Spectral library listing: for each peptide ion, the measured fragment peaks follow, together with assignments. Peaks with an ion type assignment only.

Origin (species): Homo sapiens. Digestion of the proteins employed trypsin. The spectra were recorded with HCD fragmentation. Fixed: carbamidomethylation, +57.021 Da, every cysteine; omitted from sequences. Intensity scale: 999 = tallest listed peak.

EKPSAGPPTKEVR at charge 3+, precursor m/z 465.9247
102.056	52	a1
112.088	39	R-NH3 immonium
175.119	339	y1
216.099	39	int. SAG
238.118	193	int. PSA-H2O
240.134	898	b2-H2O
256.130	95	int. PSA
274.187	408	y2
313.150	180	int. PSAG
365.217	43	y6²⁺
380.213	192	y11³⁺
403.233	128	y3
413.743	416	y7²⁺
442.253	339	y8²⁺
459.926	41	precursor-H2O³⁺
477.773	399	y9²⁺
512.284	57	y10-H2O²⁺
521.289	572	y10²⁺
531.329	97	y4
560.812	48	y11-H2O²⁺
569.815	999	y11²⁺
632.378	56	y5
729.426	485	y6
826.480	329	y7
883.500	370	y8
954.540	294	y9
1041.569	307	y10
Confidence: near certain, 99%

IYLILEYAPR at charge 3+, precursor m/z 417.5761
136.075	572	Y immonium
136.589	23	y2²⁺
158.092	27	y1-NH3
172.108	15	y3²⁺
175.119	203	y1
199.180	129	int. LI-CO
207.113	69	int. YA-CO
215.138	26	int. LE-CO
227.175	129	int. LI
235.107	41	int. YA
243.133	71	int. LE
249.159	296	a2
253.639	46	y4²⁺
254.163	19	y2-H2O
255.145	240	y2-NH3
272.171	538	y2
277.154	707	b2
325.198	10	y3-H2O
326.181	42	y3-NH3
340.259	63	int. LIL
343.208	462	y3
356.217	44	int. ILE
362.243	13	a3
388.185	12	int. LEY-H2O
390.238	786	b3
406.196	43	int. LEY
469.300	26	int. LILE
475.327	110	a4
503.322	235	b4
506.271	999	y4
519.281	57	int. ILEY
616.405	30	b5
617.304	242	y5-H2O
635.313	373	y5
745.447	16	b6
748.397	127	y6
861.481	45	y7
Confidence: near certain, 99%